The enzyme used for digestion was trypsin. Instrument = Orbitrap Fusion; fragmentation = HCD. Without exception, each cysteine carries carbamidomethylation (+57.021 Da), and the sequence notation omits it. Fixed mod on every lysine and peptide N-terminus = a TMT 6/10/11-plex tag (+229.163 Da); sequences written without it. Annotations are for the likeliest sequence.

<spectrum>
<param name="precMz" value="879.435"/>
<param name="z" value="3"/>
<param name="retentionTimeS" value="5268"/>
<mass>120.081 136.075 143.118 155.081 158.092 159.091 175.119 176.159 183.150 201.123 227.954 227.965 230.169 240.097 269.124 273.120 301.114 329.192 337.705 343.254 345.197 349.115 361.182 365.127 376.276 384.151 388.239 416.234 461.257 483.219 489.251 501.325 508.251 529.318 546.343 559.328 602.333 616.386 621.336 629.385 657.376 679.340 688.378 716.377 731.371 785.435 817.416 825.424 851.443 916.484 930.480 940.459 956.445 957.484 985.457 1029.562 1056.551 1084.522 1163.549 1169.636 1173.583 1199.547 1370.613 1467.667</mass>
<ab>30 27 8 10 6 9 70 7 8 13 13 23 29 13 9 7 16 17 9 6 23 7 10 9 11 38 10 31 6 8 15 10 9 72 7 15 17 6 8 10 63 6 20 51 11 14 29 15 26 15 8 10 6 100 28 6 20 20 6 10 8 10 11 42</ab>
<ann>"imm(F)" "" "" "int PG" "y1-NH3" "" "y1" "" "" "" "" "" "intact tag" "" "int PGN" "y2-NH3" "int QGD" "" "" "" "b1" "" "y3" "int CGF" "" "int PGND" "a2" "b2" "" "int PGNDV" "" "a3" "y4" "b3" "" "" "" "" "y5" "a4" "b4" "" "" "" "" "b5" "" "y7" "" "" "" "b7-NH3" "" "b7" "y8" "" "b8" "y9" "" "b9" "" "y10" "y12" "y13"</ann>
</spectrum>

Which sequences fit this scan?
DALQQGDVLPGNDVCGFLFADR (very high)

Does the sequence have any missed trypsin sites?
The peptide contains none.